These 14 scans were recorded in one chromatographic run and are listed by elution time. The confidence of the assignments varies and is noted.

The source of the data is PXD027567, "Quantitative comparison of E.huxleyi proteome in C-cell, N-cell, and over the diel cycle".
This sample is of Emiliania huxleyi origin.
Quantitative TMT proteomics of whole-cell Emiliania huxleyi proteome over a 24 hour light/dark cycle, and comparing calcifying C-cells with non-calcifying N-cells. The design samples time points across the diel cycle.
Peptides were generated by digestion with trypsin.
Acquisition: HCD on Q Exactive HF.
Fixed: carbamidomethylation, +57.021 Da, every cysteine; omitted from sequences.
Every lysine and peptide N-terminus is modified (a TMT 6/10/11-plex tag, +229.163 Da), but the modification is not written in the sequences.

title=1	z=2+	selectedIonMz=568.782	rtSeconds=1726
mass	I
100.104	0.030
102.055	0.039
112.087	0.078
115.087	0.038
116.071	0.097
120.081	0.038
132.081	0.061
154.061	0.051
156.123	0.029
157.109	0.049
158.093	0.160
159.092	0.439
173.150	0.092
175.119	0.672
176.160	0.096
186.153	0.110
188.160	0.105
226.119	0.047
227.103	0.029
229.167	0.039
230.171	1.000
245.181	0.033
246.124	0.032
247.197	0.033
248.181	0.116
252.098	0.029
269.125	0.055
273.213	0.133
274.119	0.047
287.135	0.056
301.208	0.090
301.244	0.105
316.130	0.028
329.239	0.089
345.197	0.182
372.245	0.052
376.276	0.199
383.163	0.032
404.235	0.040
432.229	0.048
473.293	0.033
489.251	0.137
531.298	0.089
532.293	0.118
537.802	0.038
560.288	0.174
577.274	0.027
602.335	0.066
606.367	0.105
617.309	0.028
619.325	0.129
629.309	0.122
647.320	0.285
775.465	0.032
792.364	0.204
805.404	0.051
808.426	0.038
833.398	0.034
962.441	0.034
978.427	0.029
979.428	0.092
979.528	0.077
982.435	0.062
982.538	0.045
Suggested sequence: DSGASWER
Confidence: fairly confident
Alternatives: none close
Fragment annotation:
175.119: y1
577.274: y4
792.364: y7
345.197: b1
432.229: b2
489.251: b3
560.288: b4
647.320: b5
833.398: b6
962.441: b7
157.109: y1-H2O
158.093: y1-NH3
287.135: y2-NH3
629.309: b5-H2O
404.235: a2
532.293: a4
619.325: a5
805.404: a6
102.055: imm. E
112.087: imm. R-NH3
159.092: imm. W
230.171: tag ion

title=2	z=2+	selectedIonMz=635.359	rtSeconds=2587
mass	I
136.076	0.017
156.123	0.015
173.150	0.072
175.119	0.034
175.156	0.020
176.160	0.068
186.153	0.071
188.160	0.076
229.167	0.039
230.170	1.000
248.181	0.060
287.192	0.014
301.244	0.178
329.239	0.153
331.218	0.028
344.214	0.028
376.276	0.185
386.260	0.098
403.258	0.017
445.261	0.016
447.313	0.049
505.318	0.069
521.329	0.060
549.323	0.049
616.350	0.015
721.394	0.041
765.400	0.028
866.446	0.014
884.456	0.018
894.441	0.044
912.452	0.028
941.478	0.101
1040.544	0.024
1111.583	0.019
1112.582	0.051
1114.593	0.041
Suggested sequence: VGYSEEK
Confidence: leaning
Alternatives: none close
Fragment annotation:
376.276: y1
505.318: y2
721.394: y4
884.456: y5
941.478: y6
329.239: b1
386.260: b2
549.323: b3
765.400: b5
894.441: b6
616.350: y3-H2O
866.446: y5-H2O
301.244: a1
521.329: a3
136.076: imm. Y
230.170: tag ion

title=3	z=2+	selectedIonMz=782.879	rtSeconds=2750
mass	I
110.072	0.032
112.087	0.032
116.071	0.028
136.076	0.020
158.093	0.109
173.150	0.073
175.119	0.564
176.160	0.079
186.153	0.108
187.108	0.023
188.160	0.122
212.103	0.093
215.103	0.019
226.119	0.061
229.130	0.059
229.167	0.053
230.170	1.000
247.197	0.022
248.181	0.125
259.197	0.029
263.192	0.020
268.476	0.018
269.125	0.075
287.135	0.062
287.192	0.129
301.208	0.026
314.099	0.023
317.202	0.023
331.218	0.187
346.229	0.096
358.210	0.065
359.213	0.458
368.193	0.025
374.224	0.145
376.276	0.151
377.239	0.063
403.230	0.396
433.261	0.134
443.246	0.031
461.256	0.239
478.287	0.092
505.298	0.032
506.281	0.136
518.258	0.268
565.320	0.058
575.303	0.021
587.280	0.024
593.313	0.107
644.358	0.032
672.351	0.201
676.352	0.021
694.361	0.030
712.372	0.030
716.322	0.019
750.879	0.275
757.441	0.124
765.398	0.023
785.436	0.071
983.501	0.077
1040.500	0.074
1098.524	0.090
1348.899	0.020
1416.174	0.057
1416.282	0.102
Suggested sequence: GSSPNIM[Oxidation]DDVER
Confidence: fairly confident
Alternatives: none close
Fragment annotation:
175.119: y1
403.230: y3
518.258: y4
287.192: b1
374.224: b2
461.256: b3
672.351: b5
785.436: b6
158.093: y1-NH3
287.135: y2-NH3
716.322: y6-CH4SO
1040.500: y9-CH4SO
443.246: b3-H2O
983.501: b8-CH4SO
1098.524: b9-CH4SO
259.197: a1
346.229: a2
433.261: a3
644.358: a5
757.441: a6
750.879: p-CH4SO++
112.087: imm. R-NH3
230.170: tag ion

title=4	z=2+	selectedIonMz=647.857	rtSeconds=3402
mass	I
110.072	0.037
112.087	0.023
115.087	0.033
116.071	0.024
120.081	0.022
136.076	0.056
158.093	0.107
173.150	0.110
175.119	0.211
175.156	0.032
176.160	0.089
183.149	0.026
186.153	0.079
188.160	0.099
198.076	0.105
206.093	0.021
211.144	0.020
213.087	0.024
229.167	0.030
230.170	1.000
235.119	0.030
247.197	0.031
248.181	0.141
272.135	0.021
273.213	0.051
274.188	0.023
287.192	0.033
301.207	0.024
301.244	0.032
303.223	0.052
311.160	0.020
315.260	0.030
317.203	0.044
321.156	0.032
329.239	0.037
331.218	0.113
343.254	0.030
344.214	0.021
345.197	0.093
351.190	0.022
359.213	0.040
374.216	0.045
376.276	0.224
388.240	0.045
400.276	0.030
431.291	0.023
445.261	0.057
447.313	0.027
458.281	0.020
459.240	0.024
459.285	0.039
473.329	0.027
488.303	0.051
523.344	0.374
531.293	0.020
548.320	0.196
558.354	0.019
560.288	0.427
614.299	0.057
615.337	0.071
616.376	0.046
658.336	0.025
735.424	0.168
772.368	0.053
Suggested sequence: TGGDPDFK
Confidence: leaning
Alternatives: none close
Fragment annotation:
376.276: y1
523.344: y2
735.424: y4
331.218: b1
388.240: b2
445.261: b3
560.288: b4
772.368: b6
359.213: y4-H2O++
303.223: a1
120.081: imm. F
230.170: tag ion

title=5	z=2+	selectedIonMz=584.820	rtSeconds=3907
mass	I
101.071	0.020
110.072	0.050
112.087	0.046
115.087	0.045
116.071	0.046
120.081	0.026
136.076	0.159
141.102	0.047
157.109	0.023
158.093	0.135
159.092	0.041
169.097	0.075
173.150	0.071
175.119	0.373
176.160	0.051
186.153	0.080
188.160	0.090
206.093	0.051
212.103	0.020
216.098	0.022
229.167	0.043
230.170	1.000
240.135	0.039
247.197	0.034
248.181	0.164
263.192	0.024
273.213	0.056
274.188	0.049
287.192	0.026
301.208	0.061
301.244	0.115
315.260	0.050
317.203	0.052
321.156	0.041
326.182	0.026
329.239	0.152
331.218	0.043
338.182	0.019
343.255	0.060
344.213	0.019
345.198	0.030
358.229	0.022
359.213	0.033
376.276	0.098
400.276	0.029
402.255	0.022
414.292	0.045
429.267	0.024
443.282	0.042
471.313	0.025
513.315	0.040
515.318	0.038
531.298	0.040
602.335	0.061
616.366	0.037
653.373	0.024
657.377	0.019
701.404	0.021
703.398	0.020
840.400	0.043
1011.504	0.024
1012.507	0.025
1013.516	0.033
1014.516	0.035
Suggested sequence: VWTSQYR
Confidence: fairly confident
Alternatives: none close
Fragment annotation:
175.119: y1
338.182: y2
840.400: y6
329.239: b1
515.318: b2
616.366: b3
703.398: b4
157.109: y1-H2O
158.093: y1-NH3
321.156: y2-NH3
301.244: a1
101.071: imm. Q
112.087: imm. R-NH3
136.076: imm. Y
159.092: imm. W
230.170: tag ion

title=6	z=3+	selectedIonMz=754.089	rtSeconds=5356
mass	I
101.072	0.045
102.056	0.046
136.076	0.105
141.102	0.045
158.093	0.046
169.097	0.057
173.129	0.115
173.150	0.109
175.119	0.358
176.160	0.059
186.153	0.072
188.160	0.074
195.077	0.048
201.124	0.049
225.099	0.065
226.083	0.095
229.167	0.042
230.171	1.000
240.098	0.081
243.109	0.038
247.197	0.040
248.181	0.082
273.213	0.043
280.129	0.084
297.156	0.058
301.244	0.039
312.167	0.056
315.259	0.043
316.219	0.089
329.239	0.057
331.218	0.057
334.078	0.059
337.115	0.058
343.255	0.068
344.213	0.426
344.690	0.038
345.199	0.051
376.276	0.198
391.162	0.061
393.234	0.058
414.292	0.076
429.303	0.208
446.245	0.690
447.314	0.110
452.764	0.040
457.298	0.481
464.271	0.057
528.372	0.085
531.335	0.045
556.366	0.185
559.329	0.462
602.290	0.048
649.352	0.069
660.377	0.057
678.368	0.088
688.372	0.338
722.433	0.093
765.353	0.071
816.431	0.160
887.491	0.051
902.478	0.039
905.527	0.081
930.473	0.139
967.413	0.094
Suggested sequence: YAANVRPPAADGTGGGSLK
Confidence: leaning
Alternatives: none close
Fragment annotation:
376.276: y1
905.527: y8
393.234: b1
464.271: b2
649.352: b4
452.764: b6++
678.368: b11++
887.491: b6-NH3
136.076: imm. Y
230.171: tag ion

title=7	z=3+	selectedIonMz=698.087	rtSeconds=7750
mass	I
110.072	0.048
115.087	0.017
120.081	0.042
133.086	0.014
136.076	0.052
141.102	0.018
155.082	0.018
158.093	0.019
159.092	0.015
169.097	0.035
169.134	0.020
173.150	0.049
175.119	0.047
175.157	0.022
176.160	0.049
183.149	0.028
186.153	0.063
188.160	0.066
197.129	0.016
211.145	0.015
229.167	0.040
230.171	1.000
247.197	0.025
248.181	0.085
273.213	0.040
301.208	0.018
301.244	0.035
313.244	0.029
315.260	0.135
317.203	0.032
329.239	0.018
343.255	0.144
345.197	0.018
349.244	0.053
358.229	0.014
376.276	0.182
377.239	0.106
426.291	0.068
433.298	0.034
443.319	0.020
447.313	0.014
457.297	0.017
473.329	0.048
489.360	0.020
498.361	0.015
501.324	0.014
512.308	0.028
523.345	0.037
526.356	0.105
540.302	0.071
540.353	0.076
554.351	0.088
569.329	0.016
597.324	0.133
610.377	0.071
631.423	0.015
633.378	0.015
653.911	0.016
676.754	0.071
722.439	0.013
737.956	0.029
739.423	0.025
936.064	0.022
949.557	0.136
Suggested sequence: LM[Oxidation]QPAKPIESFK
Confidence: fairly confident
Alternatives: none close
Fragment annotation:
376.276: y1
523.345: y2
610.377: y3
739.423: y4
949.557: y6
653.911: y7++
737.956: y9++
343.255: b1
426.291: b2-CH4SO
554.351: b3-CH4SO
722.439: b5-CH4SO
315.260: a1
676.754: p-CH4SO+++
526.356: internal PAK
120.081: imm. F
230.171: tag ion

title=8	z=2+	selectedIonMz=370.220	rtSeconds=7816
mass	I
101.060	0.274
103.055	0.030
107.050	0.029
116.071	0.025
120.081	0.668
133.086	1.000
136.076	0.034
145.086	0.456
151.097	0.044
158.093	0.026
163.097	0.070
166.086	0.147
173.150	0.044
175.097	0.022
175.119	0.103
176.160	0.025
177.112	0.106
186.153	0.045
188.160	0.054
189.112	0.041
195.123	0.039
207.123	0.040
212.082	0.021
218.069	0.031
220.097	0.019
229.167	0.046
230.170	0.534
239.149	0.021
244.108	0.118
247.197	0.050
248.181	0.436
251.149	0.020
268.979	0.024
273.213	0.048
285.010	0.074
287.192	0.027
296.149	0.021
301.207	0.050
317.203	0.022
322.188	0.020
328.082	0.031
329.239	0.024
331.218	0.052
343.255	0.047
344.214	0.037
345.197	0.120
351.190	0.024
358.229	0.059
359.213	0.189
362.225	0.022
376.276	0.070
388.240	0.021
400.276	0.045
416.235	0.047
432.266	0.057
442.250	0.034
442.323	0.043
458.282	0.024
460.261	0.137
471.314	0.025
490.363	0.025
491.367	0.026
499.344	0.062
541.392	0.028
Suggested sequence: none found

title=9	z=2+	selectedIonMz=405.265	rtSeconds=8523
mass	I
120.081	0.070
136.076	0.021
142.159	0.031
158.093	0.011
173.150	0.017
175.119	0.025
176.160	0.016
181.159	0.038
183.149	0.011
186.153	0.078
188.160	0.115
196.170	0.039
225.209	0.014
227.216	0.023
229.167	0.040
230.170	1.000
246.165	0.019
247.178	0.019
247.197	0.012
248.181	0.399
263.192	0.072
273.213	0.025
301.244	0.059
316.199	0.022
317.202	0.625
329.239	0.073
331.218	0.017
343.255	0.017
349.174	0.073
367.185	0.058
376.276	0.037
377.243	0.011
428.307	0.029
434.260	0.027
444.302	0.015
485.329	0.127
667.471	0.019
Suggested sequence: no peptide assigned

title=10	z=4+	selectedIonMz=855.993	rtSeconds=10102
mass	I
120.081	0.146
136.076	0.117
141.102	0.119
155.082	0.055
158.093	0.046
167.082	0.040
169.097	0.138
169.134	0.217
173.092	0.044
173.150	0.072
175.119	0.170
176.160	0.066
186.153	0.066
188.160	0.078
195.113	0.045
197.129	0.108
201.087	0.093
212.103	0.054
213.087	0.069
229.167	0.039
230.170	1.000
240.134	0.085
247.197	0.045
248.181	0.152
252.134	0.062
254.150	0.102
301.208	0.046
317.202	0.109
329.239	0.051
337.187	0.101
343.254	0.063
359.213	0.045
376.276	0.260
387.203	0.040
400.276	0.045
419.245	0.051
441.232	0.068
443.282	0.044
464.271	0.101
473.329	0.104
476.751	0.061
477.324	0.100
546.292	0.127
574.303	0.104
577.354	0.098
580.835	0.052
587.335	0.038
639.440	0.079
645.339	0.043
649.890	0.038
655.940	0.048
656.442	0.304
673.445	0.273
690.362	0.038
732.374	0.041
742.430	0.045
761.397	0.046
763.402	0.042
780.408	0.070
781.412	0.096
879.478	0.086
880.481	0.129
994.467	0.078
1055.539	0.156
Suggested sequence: SGAEASFDETSVIKNDPALKPVTK
Confidence: fairly confident
Alternatives: none close
Fragment annotation:
376.276: y1
477.324: y2
673.445: y4
656.442: y8++
317.202: b1
574.303: b4
645.339: b5
732.374: b6
994.467: b8
1055.539: b16++
587.335: internal KND
639.440: internal PALK
120.081: imm. F
230.170: tag ion

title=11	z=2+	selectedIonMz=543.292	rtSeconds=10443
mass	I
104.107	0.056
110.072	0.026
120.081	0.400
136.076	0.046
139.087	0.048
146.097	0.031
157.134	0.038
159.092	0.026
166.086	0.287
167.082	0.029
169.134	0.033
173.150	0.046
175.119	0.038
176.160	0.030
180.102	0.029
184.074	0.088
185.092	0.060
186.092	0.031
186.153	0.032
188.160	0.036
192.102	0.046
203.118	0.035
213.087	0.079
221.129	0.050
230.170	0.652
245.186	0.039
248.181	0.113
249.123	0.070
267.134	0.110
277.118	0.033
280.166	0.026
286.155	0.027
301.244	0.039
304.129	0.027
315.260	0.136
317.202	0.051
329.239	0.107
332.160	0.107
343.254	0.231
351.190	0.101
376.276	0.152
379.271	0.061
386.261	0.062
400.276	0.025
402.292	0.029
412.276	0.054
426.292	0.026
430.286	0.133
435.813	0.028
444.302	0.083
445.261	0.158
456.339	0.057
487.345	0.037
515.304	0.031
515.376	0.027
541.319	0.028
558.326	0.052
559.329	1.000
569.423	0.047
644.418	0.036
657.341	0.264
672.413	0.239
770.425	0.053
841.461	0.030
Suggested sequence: not identified

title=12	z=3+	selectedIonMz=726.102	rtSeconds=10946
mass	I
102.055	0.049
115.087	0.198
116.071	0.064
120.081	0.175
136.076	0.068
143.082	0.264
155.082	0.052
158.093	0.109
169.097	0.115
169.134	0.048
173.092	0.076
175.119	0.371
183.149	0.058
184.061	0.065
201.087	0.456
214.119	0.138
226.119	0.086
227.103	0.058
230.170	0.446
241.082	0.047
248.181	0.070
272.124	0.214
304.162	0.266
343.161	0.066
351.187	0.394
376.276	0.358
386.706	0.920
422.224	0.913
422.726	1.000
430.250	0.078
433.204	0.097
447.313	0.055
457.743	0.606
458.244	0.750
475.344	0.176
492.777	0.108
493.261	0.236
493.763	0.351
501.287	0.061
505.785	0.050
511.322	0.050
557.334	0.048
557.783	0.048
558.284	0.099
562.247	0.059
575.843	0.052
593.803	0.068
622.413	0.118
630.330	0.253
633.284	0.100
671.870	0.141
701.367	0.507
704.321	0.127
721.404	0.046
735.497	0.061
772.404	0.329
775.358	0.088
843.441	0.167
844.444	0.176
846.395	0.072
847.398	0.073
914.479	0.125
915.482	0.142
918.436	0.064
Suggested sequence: ERPAFTPISGGVLFVK
Confidence: tentative
Alternatives: none close
Fragment annotation:
376.276: y1
475.344: y2
622.413: y3
735.497: y4
671.870: b11++
721.404: b12++
505.785: b7-H2O++
102.055: imm. E
120.081: imm. F
230.170: tag ion

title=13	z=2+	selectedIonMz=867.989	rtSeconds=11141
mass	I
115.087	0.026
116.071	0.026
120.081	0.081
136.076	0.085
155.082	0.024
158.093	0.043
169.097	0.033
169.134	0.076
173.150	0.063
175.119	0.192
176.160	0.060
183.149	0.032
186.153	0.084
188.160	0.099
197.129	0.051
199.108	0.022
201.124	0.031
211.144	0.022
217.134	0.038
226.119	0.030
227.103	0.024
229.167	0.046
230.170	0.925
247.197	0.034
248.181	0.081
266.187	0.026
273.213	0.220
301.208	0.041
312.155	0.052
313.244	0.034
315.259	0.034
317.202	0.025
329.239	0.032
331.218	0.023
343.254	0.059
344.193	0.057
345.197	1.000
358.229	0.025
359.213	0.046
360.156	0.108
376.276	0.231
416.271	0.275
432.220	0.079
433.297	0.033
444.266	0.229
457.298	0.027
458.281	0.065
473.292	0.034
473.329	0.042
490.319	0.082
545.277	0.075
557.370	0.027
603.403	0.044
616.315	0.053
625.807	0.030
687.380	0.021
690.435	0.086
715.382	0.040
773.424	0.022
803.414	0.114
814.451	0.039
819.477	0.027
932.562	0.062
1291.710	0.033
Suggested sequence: DVPFDIESLNK
Confidence: confident
Alternatives: none close
Fragment annotation:
376.276: y1
490.319: y2
603.403: y3
690.435: y4
819.477: y5
932.562: y6
1291.710: y9
345.197: b1
444.266: b2
803.414: b5
473.292: y2-NH3
687.380: y10-NH3++
317.202: a1
416.271: a2
169.134: internal VP-CO
197.129: internal VP
201.124: internal SL
360.156: internal PFD
120.081: imm. F
230.170: tag ion

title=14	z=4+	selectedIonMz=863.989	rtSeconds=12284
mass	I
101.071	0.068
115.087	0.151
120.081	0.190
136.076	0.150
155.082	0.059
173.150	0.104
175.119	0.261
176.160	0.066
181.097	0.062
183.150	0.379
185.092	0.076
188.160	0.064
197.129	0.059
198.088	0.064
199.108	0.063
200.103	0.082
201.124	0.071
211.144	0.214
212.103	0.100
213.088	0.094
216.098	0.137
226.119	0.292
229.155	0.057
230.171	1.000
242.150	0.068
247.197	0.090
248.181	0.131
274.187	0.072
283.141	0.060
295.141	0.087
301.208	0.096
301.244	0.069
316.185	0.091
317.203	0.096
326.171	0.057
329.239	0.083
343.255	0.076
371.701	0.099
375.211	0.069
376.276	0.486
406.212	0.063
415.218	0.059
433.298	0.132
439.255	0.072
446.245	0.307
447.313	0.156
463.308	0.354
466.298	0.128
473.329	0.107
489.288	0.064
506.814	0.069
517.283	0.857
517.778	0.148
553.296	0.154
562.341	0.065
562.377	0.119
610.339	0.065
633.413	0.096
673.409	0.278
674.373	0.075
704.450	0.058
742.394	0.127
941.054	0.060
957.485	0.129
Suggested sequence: SEAPQSQLPIIDLDVLRPGM[Oxidation]TELAAVSK
Confidence: fairly confident
Alternatives: none close
Fragment annotation:
376.276: y1
463.308: y2
562.377: y3
633.413: y4
704.450: y5
317.203: b1
446.245: b2
517.283: b3
742.394: b5
957.485: b7
489.288: a3
242.150: internal AAV
415.218: internal TELA
439.255: internal PIID
101.071: imm. Q
230.171: tag ion